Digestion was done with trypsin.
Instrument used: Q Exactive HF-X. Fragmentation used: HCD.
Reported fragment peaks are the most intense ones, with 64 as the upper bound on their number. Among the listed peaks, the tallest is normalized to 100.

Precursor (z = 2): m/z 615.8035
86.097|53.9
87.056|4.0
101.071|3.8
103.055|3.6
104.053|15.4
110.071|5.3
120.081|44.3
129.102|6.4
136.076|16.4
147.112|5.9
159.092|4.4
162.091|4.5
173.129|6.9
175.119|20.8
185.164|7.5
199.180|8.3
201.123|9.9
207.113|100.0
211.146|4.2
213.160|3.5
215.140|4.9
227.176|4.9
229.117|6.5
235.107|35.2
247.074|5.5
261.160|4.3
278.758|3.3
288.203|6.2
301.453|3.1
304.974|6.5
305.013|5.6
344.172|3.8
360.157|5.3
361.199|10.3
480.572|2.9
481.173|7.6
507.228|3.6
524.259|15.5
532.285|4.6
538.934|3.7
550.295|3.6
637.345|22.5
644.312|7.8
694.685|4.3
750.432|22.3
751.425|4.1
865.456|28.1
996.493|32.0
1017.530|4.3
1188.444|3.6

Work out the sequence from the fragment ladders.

With m/z 615.8035 and charge 2+, the precursor has a neutral mass of 1229.592 Da.

From a start of water plus a proton (19.018), the y ions read from the C-terminal end:
y1 175.119: +156.101 = R
y2 361.199: +186.080 = W
y3 524.259: +163.060 = Y
y4 637.345: +113.086 = L/I
y5 750.432: +113.087 = L/I
y6 865.456: +115.024 = D
y7 996.493: +131.037 = M
What is left from the last y ion to MH+: 234.11 = a gap (could be A + Y, or F + S, or H + P, in either order)

b ions: N-terminus first, starting mass one proton (1.007):
b2 235.107: +234.100 = a gap (could be A + Y, or F + S, or H + P, in either order)
b4 481.173: +246.066 = a gap (could be D + M, in either order)

So far the sequence reads {234.100}MDLLYWR, with masses in place of the unread parts. L stands for leucine or isoleucine, which have the same mass.

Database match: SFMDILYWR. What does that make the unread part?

234.100 Da is SF, whose residues add up to 234.100.
The peptide's calculated mass is 1229.590 Da.

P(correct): 99%
Fragment assignments:
ion	m/z
imm. L/I	86.097
imm. M	104.053
imm. F	120.081
imm. Y	136.076
imm. W	159.092
y1	175.119
internal-IL-CO	199.180
internal-DI-CO	201.123
a2	207.113
internal-IL	227.176
internal-DI	229.117
b2	235.107
internal-MD	247.074
y2-NH3	344.172
internal-MDI	360.157
y2	361.199
b4	481.173
y3-NH3	507.228
y3	524.259
y4	637.345
y5	750.432
y6	865.456
y7	996.493